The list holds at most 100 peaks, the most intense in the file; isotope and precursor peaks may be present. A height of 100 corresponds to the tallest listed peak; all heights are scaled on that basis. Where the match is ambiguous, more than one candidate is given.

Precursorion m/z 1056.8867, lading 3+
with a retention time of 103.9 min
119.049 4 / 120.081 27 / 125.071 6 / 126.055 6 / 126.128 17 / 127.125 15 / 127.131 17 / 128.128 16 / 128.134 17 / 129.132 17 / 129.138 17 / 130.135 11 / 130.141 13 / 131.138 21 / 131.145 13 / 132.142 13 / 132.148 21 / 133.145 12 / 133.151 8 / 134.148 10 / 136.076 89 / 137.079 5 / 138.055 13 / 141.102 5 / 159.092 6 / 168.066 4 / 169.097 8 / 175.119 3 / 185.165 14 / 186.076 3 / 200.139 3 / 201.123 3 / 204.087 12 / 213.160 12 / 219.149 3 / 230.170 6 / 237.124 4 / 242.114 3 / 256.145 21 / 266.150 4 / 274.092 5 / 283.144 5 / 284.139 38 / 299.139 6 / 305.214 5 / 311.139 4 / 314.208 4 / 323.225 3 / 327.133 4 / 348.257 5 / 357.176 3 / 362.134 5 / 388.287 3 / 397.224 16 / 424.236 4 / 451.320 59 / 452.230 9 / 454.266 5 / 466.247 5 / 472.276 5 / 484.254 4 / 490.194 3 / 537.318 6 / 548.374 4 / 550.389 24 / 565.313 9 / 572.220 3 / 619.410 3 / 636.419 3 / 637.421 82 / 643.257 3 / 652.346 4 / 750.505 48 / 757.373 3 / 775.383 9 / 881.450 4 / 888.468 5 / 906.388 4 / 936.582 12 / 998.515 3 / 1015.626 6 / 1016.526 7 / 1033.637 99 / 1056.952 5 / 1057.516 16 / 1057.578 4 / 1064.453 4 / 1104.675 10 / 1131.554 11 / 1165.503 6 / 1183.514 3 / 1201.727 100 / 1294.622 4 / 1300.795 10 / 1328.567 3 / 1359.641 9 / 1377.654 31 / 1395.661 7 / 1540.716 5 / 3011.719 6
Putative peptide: IVTSASTDLQDYTYYFVPAPWLSVK[TMTpro]
Certainty: 99%
Formula: C144[13C]7H223N29[15N]2O43 | Calculated mass: 3167.6392 Da | Precursor error: -0.3 ppm | Bond coverage: 18 of 24 | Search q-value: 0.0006 | From protein: AP-2 complex subunit alpha-2 (Ap2a2, P18484) | Residues: 236-260 | Protein's organism: Rattus norvegicus | Order not shown by the fragments: I1-V2, S4-A5, S6-D8, Y14-F16
Assigned peaks: 1201.73 -> y8 | 1033.64 -> y6 | 136.08 -> imm(Y) | 637.42 -> y3 | 451.32 -> y1 | 750.51 -> y4 | 284.14 -> PW internal | 1377.65 -> b13-H2O | 120.08 -> imm(F) | 550.39 -> y2 | 132.15 -> reporter | 256.15 -> PW-CO internal | 131.14 -> reporter | 129.14 -> reporter | 126.13 -> reporter | 127.13 -> reporter | 129.13 -> reporter | 128.13 -> reporter | 397.22 -> PWL internal | 128.13 -> reporter | 127.13 -> reporter | 185.17 -> a2 | 130.14 -> reporter | 132.14 -> reporter | 131.15 -> reporter | 936.58 -> y5 | 213.16 -> b2 | 133.15 -> reporter | 130.14 -> reporter | 1131.55 -> b11 | 1104.68 -> y7 | 1300.80 -> y9 | 134.15 -> reporter | 565.31 -> PAPWL internal | 775.38 -> b8 | 452.23 -> PAPW internal | 169.10 -> PA internal | 133.15 -> reporter | 1016.53 -> b10 | 1395.66 -> b13 | 299.14 -> YY-CO internal | 1015.63 -> y6-H2O | 159.09 -> imm(W) | 472.28 -> b5 | 141.10 -> PA-CO internal | 1540.72 -> b14-H2O | 283.14 -> YF-CO internal | 454.27 -> b5-H2O | 305.21 -> whole tag | 137.08 -> imm(Y) M+1 | 888.47 -> b9 | 266.15 -> PAP internal | 311.14 -> YF internal | 484.25 -> PWLS internal | 314.21 -> b3 | 1294.62 -> b12 | 652.35 -> PAPWLS internal | 327.13 -> YY internal | 998.52 -> b10-H2O | 757.37 -> b8-H2O | 201.12 -> VT internal | 619.41 -> y3-H2O | 357.18 -> DLQ internal

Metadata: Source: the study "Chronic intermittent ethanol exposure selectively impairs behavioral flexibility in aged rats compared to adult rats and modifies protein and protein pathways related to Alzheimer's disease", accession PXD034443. The sample originates from Rattus norvegicus. Sample details: material: hippocampus; time: young adult (8 weeks old at start); tmt mix: ethanol gavage and water gavage rats; fraction: 13. The proteins underwent trypsin digestion. Acquisition instrument: Q Exactive HF.